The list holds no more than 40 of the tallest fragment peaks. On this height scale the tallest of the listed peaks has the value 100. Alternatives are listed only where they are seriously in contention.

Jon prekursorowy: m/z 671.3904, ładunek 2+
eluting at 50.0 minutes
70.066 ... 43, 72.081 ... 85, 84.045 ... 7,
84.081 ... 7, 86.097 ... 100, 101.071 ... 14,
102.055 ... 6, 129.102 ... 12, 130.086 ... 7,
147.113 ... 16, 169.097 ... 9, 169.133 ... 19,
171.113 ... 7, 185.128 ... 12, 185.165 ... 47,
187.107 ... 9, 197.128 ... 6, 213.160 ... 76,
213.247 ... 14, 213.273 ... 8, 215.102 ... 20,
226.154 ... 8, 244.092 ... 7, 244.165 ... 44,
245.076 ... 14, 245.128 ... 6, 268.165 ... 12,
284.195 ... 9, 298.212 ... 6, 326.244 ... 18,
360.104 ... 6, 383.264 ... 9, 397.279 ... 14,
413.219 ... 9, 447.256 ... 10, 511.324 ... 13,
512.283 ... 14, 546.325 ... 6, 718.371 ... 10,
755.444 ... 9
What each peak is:
147.11  y1 +K
447.26  y4 +TAQ
546.33  y5 +V
718.37  y7 +GD
213.16  b2 +VL
326.24  b3 +I
397.28  b4 +A
129.10  y1-H2O
130.09  y1-NH3
185.17  a2
171.11  internal-AV
185.13  internal-IA
187.11  internal-DV-CO
215.10  internal-DV
284.20  internal-IAV
298.21  internal-LIA
72.08  imm. V
84.05  imm. Q-NH3
84.08  imm. K-NH3
86.10  imm. L/I
101.07  imm. Q
Ranking:
  VLIAVQGDVTAQK: firm
Molecular formula: C59H104N16O19 | Precursor mass error: -0.1 ppm | Intensity explained: 66% | Source protein: ABC transporter ATP-binding protein (FTRO_0070210, A0A3F3HC81) | Location: 254-266 | Taxon: Fructobacillus tropaeoli | Measured neutral mass: 1340.766 Da | Order taken from the database: V1-L2, V5-Q6, G7-D8, T10-Q12

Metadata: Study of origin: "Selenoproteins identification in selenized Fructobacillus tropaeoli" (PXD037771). Source organism: Fructobacillus tropaeoli. Sample details: strain: CRL 2034; material: cell-free extract; medium: MRSf; time: 24 h growth; extract: size-exclusion chromatography selenium peak fraction, trypsin digest. Enzymatic digestion was performed using trypsin. Acquired on Q Exactive HF with HCD.